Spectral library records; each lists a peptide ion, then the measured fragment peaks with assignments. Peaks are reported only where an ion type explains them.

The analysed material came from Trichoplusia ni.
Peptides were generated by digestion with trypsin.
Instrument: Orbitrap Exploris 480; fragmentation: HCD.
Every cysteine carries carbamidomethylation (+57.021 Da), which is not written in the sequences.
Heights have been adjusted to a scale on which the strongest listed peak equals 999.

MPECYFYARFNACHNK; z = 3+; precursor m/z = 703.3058
129.10	331	y1-H2O
133.04	225	imm. C(cam)
136.08	237	imm. Y
147.11	247	y1
199.11	585	internal PE-CO
201.11	212	a2
227.10	590	internal PE
244.13	162	y2-NH3
261.16	484	y2
358.14	285	b3
387.13	343	internal PEC
398.21	267	y3
640.80	226	y10²⁺
659.62	771	y15³⁺
714.34	389	y11²⁺
795.87	420	y12²⁺
867.37	340	y13-NH3²⁺
875.88	776	y13²⁺
876.38	999	y13²⁺+i
931.90	295	y14-NH3²⁺
940.40	848	y14²⁺
988.93	773	y15²⁺
Est. probability: 99%

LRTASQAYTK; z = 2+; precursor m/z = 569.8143
129.10	448	y1-H2O
130.09	263	y1-NH3
136.08	863	imm. Y
147.11	455	y1
230.15	182	y2-H2O
237.12	43	internal YT-CO
248.16	582	y2
253.17	91	b2-NH3
265.12	77	internal YT
320.18	91	b6-H2O²⁺
329.19	69	b6²⁺
355.70	49	b7-H2O²⁺
364.71	104	b7²⁺
411.22	165	y3
482.26	43	y4
496.76	118	b9²⁺
529.31	47	b5
560.81	302	precursor-H2O²⁺
629.37	69	a6
657.37	360	b6
700.41	361	a7
711.38	47	b7-NH3
728.41	999	b7
863.47	467	a8
869.43	120	y8
891.47	634	b8
964.52	220	a9
974.51	68	b9-H2O
992.52	220	b9
Est. probability: 99%